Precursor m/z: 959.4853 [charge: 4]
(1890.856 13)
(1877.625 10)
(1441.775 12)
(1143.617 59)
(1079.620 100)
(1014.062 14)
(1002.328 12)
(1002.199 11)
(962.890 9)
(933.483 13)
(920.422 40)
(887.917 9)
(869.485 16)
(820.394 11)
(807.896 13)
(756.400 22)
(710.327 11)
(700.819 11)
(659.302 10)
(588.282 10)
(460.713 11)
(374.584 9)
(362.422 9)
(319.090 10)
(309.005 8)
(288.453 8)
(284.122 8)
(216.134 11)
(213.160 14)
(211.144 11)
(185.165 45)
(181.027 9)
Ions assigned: 820.394 -> y7, 933.483 -> y8 +I, 1143.617 -> y10 +PI, 213.160 -> b2 +VI, 756.400 -> y7-CH4SO, 869.485 -> y8-CH4SO, 1079.620 -> y10-CH4SO, 1441.775 -> y13-CH4SO, 185.165 -> a2, 284.122 -> int. PGE
Top candidate: VIDPGEDLHRDPWNTPVFQIM(+15.99)SKPIISINPSM(+15.99)R [0.60]
Measured neutral mass: 3833.912 Da

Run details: The biological source of the sample is Chlorobaculum tepidum TLS. Recorded for this sample: material: whole cell lysate; time: 40 hours post incubation. The peptides result from digestion with trypsin. Ion dissociation was performed by HCD.